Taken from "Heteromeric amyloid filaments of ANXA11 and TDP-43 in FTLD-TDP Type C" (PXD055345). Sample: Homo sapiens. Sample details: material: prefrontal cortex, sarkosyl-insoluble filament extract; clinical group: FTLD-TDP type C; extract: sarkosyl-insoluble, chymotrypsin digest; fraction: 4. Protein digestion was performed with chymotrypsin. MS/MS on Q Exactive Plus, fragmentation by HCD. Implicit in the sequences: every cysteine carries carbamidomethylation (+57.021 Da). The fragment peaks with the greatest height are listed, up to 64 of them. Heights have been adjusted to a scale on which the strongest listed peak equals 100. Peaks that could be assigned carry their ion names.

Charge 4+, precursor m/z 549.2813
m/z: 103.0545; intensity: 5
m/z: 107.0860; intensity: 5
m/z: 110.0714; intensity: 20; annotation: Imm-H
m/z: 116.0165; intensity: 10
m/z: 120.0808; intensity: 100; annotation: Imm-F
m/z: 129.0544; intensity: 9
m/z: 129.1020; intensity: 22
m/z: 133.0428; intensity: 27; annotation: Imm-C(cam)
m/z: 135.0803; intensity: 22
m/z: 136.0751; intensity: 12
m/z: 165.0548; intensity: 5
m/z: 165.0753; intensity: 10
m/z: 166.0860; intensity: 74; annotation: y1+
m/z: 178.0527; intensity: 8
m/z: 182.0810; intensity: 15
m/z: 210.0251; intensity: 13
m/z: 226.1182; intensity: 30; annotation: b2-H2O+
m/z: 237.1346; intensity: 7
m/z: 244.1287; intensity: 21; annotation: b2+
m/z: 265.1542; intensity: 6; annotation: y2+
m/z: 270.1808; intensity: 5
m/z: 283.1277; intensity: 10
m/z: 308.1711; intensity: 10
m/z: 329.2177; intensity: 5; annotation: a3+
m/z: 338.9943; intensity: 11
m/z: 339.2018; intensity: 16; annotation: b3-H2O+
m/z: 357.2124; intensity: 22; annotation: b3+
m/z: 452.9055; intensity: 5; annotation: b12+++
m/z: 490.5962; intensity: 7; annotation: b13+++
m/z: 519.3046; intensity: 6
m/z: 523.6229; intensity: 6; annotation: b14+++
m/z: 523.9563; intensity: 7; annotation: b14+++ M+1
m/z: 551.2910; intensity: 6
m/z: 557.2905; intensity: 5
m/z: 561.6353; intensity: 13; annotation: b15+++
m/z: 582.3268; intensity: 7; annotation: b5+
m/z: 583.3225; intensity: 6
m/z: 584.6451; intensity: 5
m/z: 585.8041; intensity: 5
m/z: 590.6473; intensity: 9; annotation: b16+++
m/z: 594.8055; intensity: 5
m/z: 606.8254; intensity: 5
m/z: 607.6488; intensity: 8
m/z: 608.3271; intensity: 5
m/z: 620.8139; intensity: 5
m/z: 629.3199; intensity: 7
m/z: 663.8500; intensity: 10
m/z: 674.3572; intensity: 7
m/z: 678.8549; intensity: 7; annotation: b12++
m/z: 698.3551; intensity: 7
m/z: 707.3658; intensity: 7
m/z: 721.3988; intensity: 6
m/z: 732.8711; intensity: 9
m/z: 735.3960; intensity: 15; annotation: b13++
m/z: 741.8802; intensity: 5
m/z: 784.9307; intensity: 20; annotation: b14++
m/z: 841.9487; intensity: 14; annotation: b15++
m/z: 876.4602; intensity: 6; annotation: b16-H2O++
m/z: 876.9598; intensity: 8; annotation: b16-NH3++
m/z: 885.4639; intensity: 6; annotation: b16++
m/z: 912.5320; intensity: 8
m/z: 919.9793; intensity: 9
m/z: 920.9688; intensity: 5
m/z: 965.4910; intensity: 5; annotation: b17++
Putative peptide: DKLPQPPSHREAIVNSCVF
Chance of being right: 0.99
Mods: only the fixed ones; Theoretical neutral mass: 2193.1001 Da; Mass error: -1.8 ppm; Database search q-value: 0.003; Protein's organism: Homo sapiens